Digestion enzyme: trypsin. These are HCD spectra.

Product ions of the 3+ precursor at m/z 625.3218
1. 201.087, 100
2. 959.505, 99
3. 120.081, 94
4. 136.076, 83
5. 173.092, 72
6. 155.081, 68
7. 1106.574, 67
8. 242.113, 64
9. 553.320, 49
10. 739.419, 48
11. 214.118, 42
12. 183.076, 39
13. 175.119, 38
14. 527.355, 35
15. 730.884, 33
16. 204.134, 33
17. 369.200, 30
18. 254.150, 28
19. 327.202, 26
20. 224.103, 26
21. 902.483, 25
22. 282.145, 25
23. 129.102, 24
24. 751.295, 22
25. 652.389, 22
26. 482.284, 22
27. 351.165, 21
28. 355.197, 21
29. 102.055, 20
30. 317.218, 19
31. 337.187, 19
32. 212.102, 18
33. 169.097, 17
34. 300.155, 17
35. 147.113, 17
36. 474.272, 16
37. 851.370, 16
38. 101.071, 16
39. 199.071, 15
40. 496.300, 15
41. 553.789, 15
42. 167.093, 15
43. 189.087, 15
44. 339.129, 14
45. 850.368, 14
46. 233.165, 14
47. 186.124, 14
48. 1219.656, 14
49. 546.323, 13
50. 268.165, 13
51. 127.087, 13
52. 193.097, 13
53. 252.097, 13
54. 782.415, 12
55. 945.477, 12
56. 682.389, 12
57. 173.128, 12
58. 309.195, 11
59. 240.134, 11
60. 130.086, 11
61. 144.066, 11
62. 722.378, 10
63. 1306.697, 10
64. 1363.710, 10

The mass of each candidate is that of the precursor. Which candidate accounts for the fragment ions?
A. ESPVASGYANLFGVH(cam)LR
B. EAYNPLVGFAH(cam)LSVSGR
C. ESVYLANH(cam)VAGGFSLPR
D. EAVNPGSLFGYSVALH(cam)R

Candidate D, EAVNPGSLFGYSVALH(cam)R.

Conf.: probable, 90%
Ion assignments: 102.06 a1 | 120.08 F immonium | 127.09 internal-PG-CO | 136.08 Y immonium | 155.08 internal-PG | 173.09 a2 | 175.12 y1 | 183.08 b2-H2O | 186.12 internal-VN-CO | 201.09 b2 | 212.10 internal-NP | 214.12 internal-VN | 224.10 internal-PGS-H2O | 242.11 internal-PGS | 282.15 b3-H2O | 300.16 b3 | 355.20 internal-PGSL | 369.20 y2 | 482.28 y3 | 553.32 y4 | 553.79 y9 2+ | 652.39 y5 | 722.38 y13-NH3 2+ | 730.88 y13 2+ | 739.42 y6 | 902.48 y7 | 959.51 y8 | 1106.57 y9 | 1219.66 y10 | 1306.70 y11 | 1363.71 y12